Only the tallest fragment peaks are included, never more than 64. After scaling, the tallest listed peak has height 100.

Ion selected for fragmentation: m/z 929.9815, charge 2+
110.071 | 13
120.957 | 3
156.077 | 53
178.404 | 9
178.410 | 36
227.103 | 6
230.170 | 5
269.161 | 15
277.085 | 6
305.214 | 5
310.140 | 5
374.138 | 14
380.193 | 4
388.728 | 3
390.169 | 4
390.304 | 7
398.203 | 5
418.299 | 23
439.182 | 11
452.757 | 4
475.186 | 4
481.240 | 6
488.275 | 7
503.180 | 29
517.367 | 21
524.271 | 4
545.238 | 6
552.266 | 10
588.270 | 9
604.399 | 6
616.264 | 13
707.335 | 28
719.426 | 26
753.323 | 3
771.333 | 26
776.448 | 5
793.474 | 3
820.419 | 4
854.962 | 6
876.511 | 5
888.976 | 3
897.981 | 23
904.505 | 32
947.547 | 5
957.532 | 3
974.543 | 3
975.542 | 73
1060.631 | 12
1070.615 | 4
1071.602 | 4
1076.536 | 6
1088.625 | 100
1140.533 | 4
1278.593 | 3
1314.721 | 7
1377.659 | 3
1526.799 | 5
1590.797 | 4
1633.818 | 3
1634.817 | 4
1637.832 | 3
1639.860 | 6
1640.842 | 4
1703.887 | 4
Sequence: [TMTpro]-LVSDGQALPEM[Oxidation]EIH (near certain, 99%)
Modified residues: a TMTpro tag on the N-terminus and oxidation on M11
Formula: C74[13C]7H132N18[15N]2O27S
Calculated mass: 1857.9467 Da
Share of listed intensity explained: 81%
Protein match: Heat shock protein 75 kDa, mitochondrial (TRAP1, Q12931)
Position in protein: 131-144
Neutral mass: 1857.948 Da
Specificity: one end was not made by the enzyme
Identified fragments:
110.071 | 13 [H immonium]
120.957 | 3 [unassigned]
156.077 | 53 [y1+]
178.404 | 9 [unassigned]
178.410 | 36 [unassigned]
227.103 | 6 [int(PE)]
230.170 | 5 [unassigned]
269.161 | 15 [y2+]
277.085 | 6 [int(EM[Oxidation])]
305.214 | 5 [tag ion]
310.140 | 5 [unassigned]
374.138 | 14 [int(PEM[Oxidation])]
380.193 | 4 [y3-H2O+]
388.728 | 3 [unassigned]
390.169 | 4 [int(M[Oxidation]EI)]
390.304 | 7 [a1+]
398.203 | 5 [y3+]
418.299 | 23 [b1+]
439.182 | 11 [unassigned]
452.757 | 4 [unassigned]
475.186 | 4 [unassigned]
481.240 | 6 [y4-CH4SO+]
488.275 | 7 [unassigned]
503.180 | 29 [int(PEM[Oxidation]E)]
517.367 | 21 [b2+]
524.271 | 4 [unassigned]
545.238 | 6 [y4+]
552.266 | 10 [unassigned]
588.270 | 9 [unassigned]
604.399 | 6 [b3+]
616.264 | 13 [int(PEM[Oxidation]EI)]
707.335 | 28 [y6-CH4SO+]
719.426 | 26 [b4+]
753.323 | 3 [y6-H2O+]
771.333 | 26 [y6+]
776.448 | 5 [b5+]
793.474 | 3 [unassigned]
820.419 | 4 [y7-CH4SO+]
854.962 | 6 [unassigned]
876.511 | 5 [a6+]
888.976 | 3 [unassigned]
897.981 | 23 [prec-CH4SO++]
904.505 | 32 [b6+]
947.547 | 5 [a7+]
957.532 | 3 [b7-H2O+]
974.543 | 3 [unassigned]
975.542 | 73 [b7+]
1060.631 | 12 [a8+]
1070.615 | 4 [b8-H2O+]
1071.602 | 4 [b8-NH3+]
1076.536 | 6 [y10-CH4SO+]
1088.625 | 100 [b8+]
1140.533 | 4 [y10+]
1278.593 | 3 [y12-CH4SO+]
1314.721 | 7 [b10+]
1377.659 | 3 [y13-CH4SO+]
1526.799 | 5 [b12-CH4SO+]
1590.797 | 4 [b12+]
1633.818 | 3 [unassigned]
1634.817 | 4 [unassigned]
1637.832 | 3 [unassigned]
1639.860 | 6 [unassigned]
1640.842 | 4 [unassigned]
1703.887 | 4 [b13+]

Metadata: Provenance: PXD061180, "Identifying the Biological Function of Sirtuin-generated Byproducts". The sample under study is from Homo sapiens. HCT116 NP-40 lysates treated 30 min with 1 mM metabolite or water, heated 48-58 °C, soluble fraction pooled, SP3 trypsin/LysC digestion, TMTpro labelling, basic RP fractionation (12 fractions), nanoLC-MS/MS on Orbitrap Fusion Lumos, HCD MS2. Sample details: strain: HCT116; material: cell lysate; extract: soluble fraction after 48-58 °C heat gradient; multiplexed treatments: water control, O-acetyl-ADP-ribose, ADP-ribose, nicotinamide, NAD, AMP (1 mM each). Peptides were generated by digestion with trypsin. The spectra come from Orbitrap Fusion Lumos, and fragmentation was by HCD.